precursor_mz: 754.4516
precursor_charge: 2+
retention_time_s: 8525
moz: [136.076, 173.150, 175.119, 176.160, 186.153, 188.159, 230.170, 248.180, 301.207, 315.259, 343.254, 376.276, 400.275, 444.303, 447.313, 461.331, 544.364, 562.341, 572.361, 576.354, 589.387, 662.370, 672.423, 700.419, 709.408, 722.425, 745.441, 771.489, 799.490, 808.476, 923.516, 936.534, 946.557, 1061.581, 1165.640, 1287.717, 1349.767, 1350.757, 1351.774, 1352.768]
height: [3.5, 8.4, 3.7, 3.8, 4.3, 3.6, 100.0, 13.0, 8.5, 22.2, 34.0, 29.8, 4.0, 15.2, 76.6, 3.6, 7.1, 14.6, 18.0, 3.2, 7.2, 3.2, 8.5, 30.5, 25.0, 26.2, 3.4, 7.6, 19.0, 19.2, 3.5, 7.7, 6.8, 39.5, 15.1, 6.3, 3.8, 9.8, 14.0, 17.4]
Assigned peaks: 230.17 = intact tag; 315.26 = a_1; 343.25 = b_1; 376.28 = y_1; 444.30 = b_2; 447.31 = y_2; 544.36 = a_3; 562.34 = y_3; 572.36 = b_3; 672.42 = a_4; 700.42 = b_4; 709.41 = y_4; 745.44 = precursor-H2O++; 771.49 = a_5; 799.49 = b_5; 808.48 = y_5; 936.53 = y_6; 946.56 = b_6; 1061.58 = b_7; 1165.64 = y_8
Matches:
1. (tmt)-LTQQVFDAK(tmt) | probable, 90%
Monoisotopic mass: 1506.8812 Da; Mass error: +5.0 ppm; Backbone bonds with an ion: 8 of 8; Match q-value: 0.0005; Source protein: Tubulin beta chain (TUBB, P07437); Location: 289-297; Protein's organism: Homo sapiens; Observed mass: 1506.889 Da; Specificity: one end was not made by the enzyme

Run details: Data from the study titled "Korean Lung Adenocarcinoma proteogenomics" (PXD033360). Sample origin: Homo sapiens. Sample conditions: material: lung tissue; clinical group: never-smoker lung adenocarcinoma without EGFR or ALK alteration; extract: tryptic peptides, high-pH reversed-phase fraction, global proteome; fraction: 10. Proteins were cut into peptides with trypsin. These are HCD spectra acquired on Q Exactive.